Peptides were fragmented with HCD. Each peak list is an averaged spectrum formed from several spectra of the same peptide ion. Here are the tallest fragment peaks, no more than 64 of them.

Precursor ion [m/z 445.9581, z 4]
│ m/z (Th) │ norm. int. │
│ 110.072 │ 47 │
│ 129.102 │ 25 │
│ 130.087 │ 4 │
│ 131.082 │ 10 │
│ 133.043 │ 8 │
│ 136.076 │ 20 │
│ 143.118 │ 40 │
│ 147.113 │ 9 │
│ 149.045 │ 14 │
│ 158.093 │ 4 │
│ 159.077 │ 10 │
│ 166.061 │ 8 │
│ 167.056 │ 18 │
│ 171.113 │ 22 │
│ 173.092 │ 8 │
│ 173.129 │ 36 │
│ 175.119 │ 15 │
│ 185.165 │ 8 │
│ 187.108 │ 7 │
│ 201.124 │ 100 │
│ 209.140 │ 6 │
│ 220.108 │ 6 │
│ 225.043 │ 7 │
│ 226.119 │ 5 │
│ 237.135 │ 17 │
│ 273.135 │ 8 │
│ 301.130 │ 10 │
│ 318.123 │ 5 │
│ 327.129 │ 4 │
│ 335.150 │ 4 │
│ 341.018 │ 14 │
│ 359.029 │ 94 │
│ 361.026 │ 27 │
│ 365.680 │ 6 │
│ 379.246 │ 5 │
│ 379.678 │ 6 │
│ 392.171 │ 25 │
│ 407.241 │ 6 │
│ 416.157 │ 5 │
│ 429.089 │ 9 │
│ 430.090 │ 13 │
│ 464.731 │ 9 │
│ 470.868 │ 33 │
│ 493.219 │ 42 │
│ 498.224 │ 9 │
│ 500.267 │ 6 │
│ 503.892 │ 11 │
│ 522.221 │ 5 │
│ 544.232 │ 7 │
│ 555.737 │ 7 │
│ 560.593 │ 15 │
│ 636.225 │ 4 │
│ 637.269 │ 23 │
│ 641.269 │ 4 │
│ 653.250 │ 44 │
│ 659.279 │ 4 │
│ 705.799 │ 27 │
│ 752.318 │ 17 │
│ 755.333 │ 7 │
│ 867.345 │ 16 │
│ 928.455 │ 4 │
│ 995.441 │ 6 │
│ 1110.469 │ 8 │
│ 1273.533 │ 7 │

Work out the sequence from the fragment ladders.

Charge 4+ and m/z 445.9581 put the neutral mass of the precursor at 1779.803 Da.

y ions, from the C-terminus, starting at water plus a proton (19.018):
y1 175.119: +156.101 = R
y ion 335.150: +160.031 = perhaps C + G (order unknown)
y ion 392.171: +57.021 = G
y ion 493.219: +101.048 = T
y ion 653.250: +160.031 = perhaps C + G (order unknown)
y ion 752.318: +99.068 = V
y ion 867.345: +115.027 = D
y ion 995.441: +128.096 = K
y ion 1110.469: +115.028 = D
y ion 1273.533: +163.064 = Y
How far from the last y ion to MH+? 507.28 = a gap that this step does not resolve

That gives [gap 507.28]YDKDV[gap 160.031]TG[gap 160.031]R; these steps do not settle the rest.

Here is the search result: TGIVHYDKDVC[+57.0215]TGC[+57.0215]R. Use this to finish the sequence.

507.28: TGIVH, 507.281 by calculation
160.031: C[+57.0215], 160.031 by calculation
160.031: C[+57.0215], 160.031 by calculation
The peptide's calculated mass is 1779.803 Da.

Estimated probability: 0.99
Marked peaks: [(110.072, "imm. H"), (131.082, "a2"), (133.043, "imm. C(cam)"), (136.076, "imm. Y"), (143.118, "int(GI-CO)"), (158.093, "y1-NH3"), (159.077, "b2"), (171.113, "int(GI)"), (175.119, "y1"), (209.140, "int(VH-CO)"), (237.135, "int(VH)"), (273.135, "int(HY-CO)"), (301.130, "int(HY)"), (318.123, "y2-NH3"), (327.129, "y5++"), (335.150, "y2"), (392.171, "y3"), (407.241, "int(GIVH)"), (416.157, "int(HYD)"), (470.868, "y11+++"), (493.219, "y4"), (498.224, "y8++"), (503.892, "y12+++"), (522.221, "int(YDKD)"), (555.737, "y9++"), (560.593, "y14+++"), (636.225, "y5-NH3"), (637.269, "y10++"), (653.250, "y5"), (705.799, "y11++"), (752.318, "y6"), (755.333, "y12++"), (867.345, "y7"), (995.441, "y8"), (1110.469, "y9"), (1273.533, "y10")]